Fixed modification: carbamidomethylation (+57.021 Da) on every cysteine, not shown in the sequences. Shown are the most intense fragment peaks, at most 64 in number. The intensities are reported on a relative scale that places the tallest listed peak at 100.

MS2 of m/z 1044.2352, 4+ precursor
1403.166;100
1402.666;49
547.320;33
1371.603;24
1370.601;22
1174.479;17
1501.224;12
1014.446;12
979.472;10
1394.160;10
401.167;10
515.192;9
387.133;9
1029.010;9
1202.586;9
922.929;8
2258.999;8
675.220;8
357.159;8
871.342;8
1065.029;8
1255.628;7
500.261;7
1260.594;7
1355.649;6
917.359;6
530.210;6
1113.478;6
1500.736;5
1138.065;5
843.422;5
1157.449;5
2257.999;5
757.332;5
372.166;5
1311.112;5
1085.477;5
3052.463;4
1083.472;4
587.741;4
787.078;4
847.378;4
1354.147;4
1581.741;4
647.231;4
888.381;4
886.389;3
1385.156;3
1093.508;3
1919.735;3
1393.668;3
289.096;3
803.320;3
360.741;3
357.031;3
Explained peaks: 547.320 -> y5; 1255.628 -> y11; 922.929 -> y16++; 979.472 -> y17++; 1029.010 -> y18++; 1138.065 -> y20++; 1202.586 -> y21++; 1354.147 -> y24++; 1402.666 -> y25++; 1500.736 -> y27++; 372.166 -> b3; 500.261 -> b4; 886.389 -> b7; 1014.446 -> b8; 1174.479 -> b9; 587.741 -> b9++; 1370.601 -> b11; 1393.668 -> y25-H2O++; 1394.160 -> y25-NH3++; 1157.449 -> b9-NH3; 289.096 -> int(QC); 357.159 -> int(CPV); 387.133 -> int(PCE); 401.167 -> int(PSTD); 515.192 -> int(PCEQ); 530.210 -> int(PSTDE); 675.220 -> int(PCEQC); 1371.603 -> b11 isotope; 1403.166 -> y25++ isotope
Leading candidate: AWNKPCEQCPVPSTDEFAVLCGSERPGYYIDITTGR
Confidence in the match: strong
Modifications: only the fixed ones | Molecular formula: C181H273N49O59S3 | Mass error: +2.1 ppm | Backbone bonds with an ion: 14 of 35 | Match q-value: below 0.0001 | Protein's organism: Dicentrarchus labrax | Measured neutral mass: 4172.912 Da | Residues the ladder does not order: A1-N3, P5-E7, P10-V11, S13-D15, F17-A18, C21-R25, P26-D31, I32-R36

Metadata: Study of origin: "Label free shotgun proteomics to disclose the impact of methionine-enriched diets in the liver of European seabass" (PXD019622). Sample species: Dicentrarchus labrax. The sample: material: liver; time: 85 days of feeding. The sample was digested using trypsin. Note that the instrument was Q Exactive.